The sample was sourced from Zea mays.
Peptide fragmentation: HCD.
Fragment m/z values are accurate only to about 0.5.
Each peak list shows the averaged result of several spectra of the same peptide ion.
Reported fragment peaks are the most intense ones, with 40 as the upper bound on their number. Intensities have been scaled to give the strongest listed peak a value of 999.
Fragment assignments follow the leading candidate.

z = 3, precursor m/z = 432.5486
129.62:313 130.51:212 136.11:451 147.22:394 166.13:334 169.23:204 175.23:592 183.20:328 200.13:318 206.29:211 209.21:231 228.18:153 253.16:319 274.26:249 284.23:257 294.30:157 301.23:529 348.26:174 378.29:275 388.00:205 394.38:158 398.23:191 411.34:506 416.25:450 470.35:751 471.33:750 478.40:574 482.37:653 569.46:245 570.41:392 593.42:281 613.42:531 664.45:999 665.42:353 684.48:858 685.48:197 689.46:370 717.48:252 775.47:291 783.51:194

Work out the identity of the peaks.
136.11 Y immonium, 175.23 y1, 206.29 y3++, 274.26 y2, 294.30 y8+++, 301.23 b2, 378.29 y10+++, 394.38 y3-NH3, 398.23 b3-H2O, 411.34 y3, 416.25 b3, 482.37 y4, 613.42 y5, 684.48 y6, 685.48 y6 isotope, 783.51 y7

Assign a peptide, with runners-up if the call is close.
YHDPVAMAHVR (confidence 99%)